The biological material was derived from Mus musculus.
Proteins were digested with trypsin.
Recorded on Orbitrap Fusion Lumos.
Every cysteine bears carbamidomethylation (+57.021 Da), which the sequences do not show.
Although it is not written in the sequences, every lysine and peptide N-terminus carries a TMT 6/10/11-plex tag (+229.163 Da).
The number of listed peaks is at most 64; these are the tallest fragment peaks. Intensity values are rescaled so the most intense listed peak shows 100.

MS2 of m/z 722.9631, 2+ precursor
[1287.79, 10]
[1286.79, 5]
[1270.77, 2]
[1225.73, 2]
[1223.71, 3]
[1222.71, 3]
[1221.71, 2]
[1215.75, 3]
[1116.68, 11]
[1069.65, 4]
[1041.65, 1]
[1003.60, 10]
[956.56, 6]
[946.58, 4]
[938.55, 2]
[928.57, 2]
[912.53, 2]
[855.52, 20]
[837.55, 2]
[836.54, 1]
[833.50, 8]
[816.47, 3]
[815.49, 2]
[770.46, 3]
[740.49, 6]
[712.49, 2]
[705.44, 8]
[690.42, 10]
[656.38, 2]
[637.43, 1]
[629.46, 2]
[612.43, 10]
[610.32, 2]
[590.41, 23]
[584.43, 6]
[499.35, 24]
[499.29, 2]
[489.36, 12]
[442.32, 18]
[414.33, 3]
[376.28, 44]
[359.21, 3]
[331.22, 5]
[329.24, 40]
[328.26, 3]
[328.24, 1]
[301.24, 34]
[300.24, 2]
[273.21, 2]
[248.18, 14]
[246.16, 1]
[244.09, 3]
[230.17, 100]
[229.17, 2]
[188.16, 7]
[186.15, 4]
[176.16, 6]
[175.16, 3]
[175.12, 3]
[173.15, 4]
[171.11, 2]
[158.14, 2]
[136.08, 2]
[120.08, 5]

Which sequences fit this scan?
- VLGLQDTIK (0.99)

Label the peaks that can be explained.
171.11 int. LG
230.17 cleaved tag
244.09 int. QD
301.24 a1
329.24 b1
376.28 y1
414.33 a2
442.32 b2
489.36 y2
499.35 b3
584.43 a4
590.41 y3
612.43 b4
705.44 y4
712.49 a5
740.49 b5
815.49 y5-H2O
816.47 y5-NH3
833.50 y5
855.52 b6
928.57 y6-H2O
938.55 b7-H2O
946.58 y6
956.56 b7
1003.60 y7
1041.65 a8
1069.65 b8
1116.68 y8

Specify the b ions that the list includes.
b1, b2, b3, b4, b5, b6, b7 and b8.

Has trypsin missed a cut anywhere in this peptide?
Zero.

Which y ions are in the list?
y1, y2, y3, y4, y5, y6, y7 and y8.